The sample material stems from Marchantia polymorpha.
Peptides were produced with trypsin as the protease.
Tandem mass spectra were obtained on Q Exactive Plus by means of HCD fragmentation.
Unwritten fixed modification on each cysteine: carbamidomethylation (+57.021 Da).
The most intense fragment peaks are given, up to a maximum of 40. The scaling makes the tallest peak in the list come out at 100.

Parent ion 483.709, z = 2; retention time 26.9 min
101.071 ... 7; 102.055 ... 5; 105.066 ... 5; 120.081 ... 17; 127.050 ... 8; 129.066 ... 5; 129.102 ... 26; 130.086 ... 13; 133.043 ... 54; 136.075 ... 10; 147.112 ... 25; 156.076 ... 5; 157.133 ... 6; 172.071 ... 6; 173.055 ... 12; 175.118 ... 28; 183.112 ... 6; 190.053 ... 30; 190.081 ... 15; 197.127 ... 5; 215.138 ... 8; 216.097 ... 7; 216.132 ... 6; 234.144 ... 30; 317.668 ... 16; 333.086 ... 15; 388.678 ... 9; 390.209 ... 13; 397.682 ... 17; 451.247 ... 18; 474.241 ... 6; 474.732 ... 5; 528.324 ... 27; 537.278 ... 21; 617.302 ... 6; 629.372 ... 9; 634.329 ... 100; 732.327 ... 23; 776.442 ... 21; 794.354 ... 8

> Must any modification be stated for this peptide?
No, there is none to report.

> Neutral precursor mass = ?
It is 965.403 Da, since (m/z − 1.00728) × 2 gives that value.

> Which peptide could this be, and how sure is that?
#1 GDCPFSQR, probability 0.99

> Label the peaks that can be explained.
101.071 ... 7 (immonium Q); 102.055 ... 5 (unassigned); 105.066 ... 5 (unassigned); 120.081 ... 17 (immonium F); 127.050 ... 8 (unassigned); 129.066 ... 5 (unassigned); 129.102 ... 26 (unassigned); 130.086 ... 13 (unassigned); 133.043 ... 54 (immonium C(cam)); 136.075 ... 10 (unassigned); 147.112 ... 25 (unassigned); 156.076 ... 5 (unassigned); 157.133 ... 6 (unassigned); 172.071 ... 6 (unassigned); 173.055 ... 12 (b2); 175.118 ... 28 (y1); 183.112 ... 6 (unassigned); 190.053 ... 30 (unassigned); 190.081 ... 15 (unassigned); 197.127 ... 5 (unassigned); 215.138 ... 8 (unassigned); 216.097 ... 7 (internal SQ); 216.132 ... 6 (unassigned); 234.144 ... 30 (unassigned); 317.668 ... 16 (y5²⁺); 333.086 ... 15 (b3); 388.678 ... 9 (y6-H2O²⁺); 390.209 ... 13 (y3); 397.682 ... 17 (y6²⁺); 451.247 ... 18 (unassigned); 474.241 ... 6 (unassigned); 474.732 ... 5 (unassigned); 528.324 ... 27 (unassigned); 537.278 ... 21 (y4); 617.302 ... 6 (y5-NH3); 629.372 ... 9 (unassigned); 634.329 ... 100 (y5); 732.327 ... 23 (unassigned); 776.442 ... 21 (unassigned); 794.354 ... 8 (y6)

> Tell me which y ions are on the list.
y1, y3, y4, y5 and y6.